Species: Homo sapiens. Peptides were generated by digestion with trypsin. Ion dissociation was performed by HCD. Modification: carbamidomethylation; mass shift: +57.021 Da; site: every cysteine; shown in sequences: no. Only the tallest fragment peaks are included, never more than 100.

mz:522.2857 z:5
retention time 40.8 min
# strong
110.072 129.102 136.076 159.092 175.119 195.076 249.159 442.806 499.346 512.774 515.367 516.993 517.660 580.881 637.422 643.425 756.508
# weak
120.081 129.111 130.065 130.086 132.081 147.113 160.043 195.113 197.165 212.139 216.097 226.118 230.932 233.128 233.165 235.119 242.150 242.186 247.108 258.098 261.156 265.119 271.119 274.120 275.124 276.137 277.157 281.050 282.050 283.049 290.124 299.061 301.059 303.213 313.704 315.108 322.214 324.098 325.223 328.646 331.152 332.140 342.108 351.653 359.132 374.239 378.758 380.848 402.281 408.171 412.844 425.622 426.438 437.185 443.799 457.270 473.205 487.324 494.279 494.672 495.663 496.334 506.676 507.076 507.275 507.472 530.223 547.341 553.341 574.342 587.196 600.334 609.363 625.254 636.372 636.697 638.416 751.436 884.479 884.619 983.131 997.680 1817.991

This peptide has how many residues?
Residues: 21.

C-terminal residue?
Arginine [R].

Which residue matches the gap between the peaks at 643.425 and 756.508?
The gap equals 113.083 and corresponds to leucine or isoleucine (L/I), which has a residue mass of 113.084.

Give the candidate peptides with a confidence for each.
NPHHSQWGDM[Oxidation]KLYLKLQIVKR
Assignment confidence: confident, 99%

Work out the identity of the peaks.
175.119: y1; 303.213: y2; 402.281: y3; 515.367: y4; 643.425: y5; 322.214: y5++; 756.508: y6; 378.758: y6++; 442.806: y7++; 997.680: y8; 499.346: y8++; 580.881: y9++; 637.422: y10++; 516.993: y12+++; 574.342: y14+++; 636.372: y15+++; 530.223: b9++; 313.704: y5-NH3++; 195.076: b2-NH3; 331.152: b3-H2O; 216.097: internal SQ; 235.119: internal PH; 242.150: internal LQ; 242.186: internal KL; 249.159: internal LY-CO; 275.124: internal HH; 276.137: internal M[Oxidation]K; 277.157: internal LY; 359.132: internal WGD; 110.072: Imm-H; 136.076: Imm-Y; 159.092: Imm-W